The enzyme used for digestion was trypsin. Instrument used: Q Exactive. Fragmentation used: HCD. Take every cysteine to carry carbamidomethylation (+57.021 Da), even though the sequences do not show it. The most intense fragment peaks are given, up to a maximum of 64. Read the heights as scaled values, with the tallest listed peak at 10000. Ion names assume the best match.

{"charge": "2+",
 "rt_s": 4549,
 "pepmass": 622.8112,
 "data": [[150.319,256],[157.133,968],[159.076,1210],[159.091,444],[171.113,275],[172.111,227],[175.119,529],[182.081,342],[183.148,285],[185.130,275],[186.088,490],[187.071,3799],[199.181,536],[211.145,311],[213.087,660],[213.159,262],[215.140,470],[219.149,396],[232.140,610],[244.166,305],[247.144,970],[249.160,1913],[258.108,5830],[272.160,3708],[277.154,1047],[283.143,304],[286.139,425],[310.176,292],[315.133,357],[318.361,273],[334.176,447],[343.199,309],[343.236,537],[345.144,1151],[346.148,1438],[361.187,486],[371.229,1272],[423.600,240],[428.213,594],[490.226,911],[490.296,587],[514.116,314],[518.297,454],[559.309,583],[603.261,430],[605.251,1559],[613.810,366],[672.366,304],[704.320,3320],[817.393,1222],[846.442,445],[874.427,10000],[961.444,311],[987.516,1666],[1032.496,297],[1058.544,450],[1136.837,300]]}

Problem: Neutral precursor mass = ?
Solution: Computed: 1243.608 Da. Method: (m/z − 1.00728) × 2.

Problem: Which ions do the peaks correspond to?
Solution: 175.119 y_1, 232.140 y_2, 361.187 y_3, 490.226 y_4, 605.251 y_5, 704.320 y_6, 874.427 y_8, 987.516 y_9, 1058.544 y_10, 187.071 b_2, 258.108 b_3, 428.213 b_5, 159.076 a_2, 613.810 prec-H2O(2+), 157.133 int. AI-CO, 171.113 int. IG, 185.130 int. AI, 213.159 int. IV

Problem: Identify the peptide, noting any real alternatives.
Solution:
* DAAIGIVDEEGR [99%]

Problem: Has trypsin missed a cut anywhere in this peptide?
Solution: No missed sites.